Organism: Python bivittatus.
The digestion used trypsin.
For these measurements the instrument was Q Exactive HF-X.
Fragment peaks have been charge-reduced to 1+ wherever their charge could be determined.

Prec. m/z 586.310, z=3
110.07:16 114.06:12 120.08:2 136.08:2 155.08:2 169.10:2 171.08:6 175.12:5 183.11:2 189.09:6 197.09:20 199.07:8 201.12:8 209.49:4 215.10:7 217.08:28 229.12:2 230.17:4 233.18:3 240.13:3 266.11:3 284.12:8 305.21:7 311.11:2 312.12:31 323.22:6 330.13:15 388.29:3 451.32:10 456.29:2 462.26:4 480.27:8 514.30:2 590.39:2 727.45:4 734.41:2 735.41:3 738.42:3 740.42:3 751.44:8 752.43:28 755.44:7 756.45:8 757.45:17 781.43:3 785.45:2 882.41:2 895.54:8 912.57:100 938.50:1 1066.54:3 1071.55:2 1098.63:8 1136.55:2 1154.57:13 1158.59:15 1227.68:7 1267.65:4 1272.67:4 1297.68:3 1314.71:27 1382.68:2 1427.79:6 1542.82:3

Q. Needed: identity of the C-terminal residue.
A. K = lysine.

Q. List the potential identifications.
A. {"[Acetyl]-ATDLSEADPAHRK[TMTpro]": 0.99}

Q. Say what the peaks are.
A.
m/z 451.32: y1
m/z 912.57: y5
m/z 514.30: y6(2+)
m/z 1098.63: y7
m/z 1227.68: y8
m/z 1314.71: y9
m/z 1427.79: y10
m/z 1542.82: y11
m/z 114.06: b1
m/z 215.10: b2
m/z 330.13: b3
m/z 590.39: y2-NH3
m/z 727.45: y3-NH3
m/z 895.54: y5-NH3
m/z 1297.68: y9-NH3
m/z 197.09: b2-H2O
m/z 312.12: b3-H2O
m/z 169.10: int(PA)
m/z 183.11: int(LS-H2O)
m/z 189.09: int(TD-CO)
m/z 199.07: int(TD-H2O)
m/z 201.12: int(LS)
m/z 217.08: int(TD)
m/z 229.12: int(DL)
m/z 284.12: int(ADP)
m/z 462.26: int(PAHR)
m/z 110.07: immonium H
m/z 305.21: whole tag

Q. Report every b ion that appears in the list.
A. b1, b2 and b3.

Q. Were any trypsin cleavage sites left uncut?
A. The missed-cleavage count is 1, with no cut after R12.